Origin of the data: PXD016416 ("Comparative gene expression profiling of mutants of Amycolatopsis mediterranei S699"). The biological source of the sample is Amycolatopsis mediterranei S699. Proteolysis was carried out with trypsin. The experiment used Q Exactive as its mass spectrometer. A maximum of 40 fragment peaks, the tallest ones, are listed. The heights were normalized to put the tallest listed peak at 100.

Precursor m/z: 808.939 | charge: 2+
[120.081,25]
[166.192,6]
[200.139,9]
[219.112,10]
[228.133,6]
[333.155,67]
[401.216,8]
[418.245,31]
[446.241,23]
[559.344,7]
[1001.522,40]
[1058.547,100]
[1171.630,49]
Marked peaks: 120.081: F immonium | 200.139: internal NI-CO | 219.112: b2 | 228.133: internal NI | 333.155: b3 | 418.245: a4 | 446.241: b4 | 1001.522: y9 | 1058.547: y10 | 1171.630: y11
Rank 1: FANIIGPETDTVLAR
Match probability: 90%
Could also be: none
Modifications: none | Explained intensity: 95% | Backbone bonds with an ion: 5 of 14 | Source protein: UDP-glucose 4-epimerase (RAM_02405, A0A9R0NQW5) | Taxon: Amycolatopsis mediterranei | Precursor neutral mass: 1615.863 Da | Order not shown by the fragments: F1-A2, P7-R15